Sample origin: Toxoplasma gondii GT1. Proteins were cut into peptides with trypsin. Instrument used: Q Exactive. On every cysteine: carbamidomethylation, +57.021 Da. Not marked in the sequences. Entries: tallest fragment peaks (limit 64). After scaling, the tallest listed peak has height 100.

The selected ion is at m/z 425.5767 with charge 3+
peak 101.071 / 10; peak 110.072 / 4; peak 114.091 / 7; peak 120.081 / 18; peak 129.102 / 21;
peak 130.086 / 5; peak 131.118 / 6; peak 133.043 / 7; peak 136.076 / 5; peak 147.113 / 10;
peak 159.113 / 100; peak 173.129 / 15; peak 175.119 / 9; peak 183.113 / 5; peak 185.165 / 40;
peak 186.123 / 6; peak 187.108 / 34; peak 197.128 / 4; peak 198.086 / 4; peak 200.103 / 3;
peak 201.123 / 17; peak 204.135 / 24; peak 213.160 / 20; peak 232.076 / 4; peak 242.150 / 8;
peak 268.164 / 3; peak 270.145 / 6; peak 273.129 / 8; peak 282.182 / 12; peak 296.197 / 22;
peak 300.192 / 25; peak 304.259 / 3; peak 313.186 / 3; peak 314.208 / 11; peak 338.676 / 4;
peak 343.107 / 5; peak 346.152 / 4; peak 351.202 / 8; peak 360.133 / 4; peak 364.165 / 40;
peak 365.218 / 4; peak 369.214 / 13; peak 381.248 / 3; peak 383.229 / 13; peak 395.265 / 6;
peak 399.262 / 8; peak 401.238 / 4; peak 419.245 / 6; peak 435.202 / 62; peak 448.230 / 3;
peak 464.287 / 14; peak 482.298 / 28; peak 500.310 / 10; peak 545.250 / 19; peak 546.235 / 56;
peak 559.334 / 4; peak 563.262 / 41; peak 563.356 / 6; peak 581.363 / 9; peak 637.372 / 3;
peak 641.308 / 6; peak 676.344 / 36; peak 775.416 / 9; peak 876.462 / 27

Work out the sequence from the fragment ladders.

The precursor, m/z 425.5767 with charge state 3+, has neutral mass 1273.708 Da.

y series | from C-terminus | start H2O + H+ (19.018):
y1 147.113: +128.095 = K
y2 204.135: +57.022 = G
y3 364.165: +160.030 = C(+57.02)
y4 435.202: +71.037 = A
y5 563.262: +128.060 = Q
y6 676.344: +113.082 = L/I
y7 775.416: +99.072 = V
y8 876.462: +101.046 = T
MH+ - last y ion: 398.25 = an unread stretch

The b series goes from the N-terminus, and its starting value is a proton (1.007):
b2 187.108: +186.101 = a gap that fits S + V (order open)
b3 300.192: +113.084 = L/I
b4 399.262: +99.070 = V
b5 500.310: +101.048 = T

Combined: {186.101}LVTVLQACGK. These steps give only the mass of each gap. L = Leu or Ile.

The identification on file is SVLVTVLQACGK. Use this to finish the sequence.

186.101 Da is SV, whose residues add up to 186.100.
Calculated mass 1273.706 Da; observed 1273.708 Da.

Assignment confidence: confident
Fragment matches: 147.11 (y1), 204.14 (y2), 364.17 (y3), 435.20 (y4), 563.26 (y5), 676.34 (y6), 338.68 (y6++), 775.42 (y7), 876.46 (y8), 187.11 (b2), 300.19 (b3), 399.26 (b4), 500.31 (b5), 129.10 (y1-H2O), 130.09 (y1-NH3), 186.12 (y2-H2O), 346.15 (y3-H2O), 546.24 (y5-NH3), 282.18 (b3-H2O), 381.25 (b4-H2O), 482.30 (b5-H2O), 581.36 (b6-H2O), 159.11 (a2), 173.13 (int. VT-CO), 183.11 (int. VT-H2O), 185.17 (int. VL-CO), 200.10 (int. QA), 201.12 (int. VT), 213.16 (int. VL), 232.08 (int. AC), 242.15 (int. LQ), 296.20 (int. LVT-H2O), 313.19 (int. LQA), 314.21 (int. LVT), 360.13 (int. QAC), 101.07 (immonium Q), 133.04 (immonium C(cam))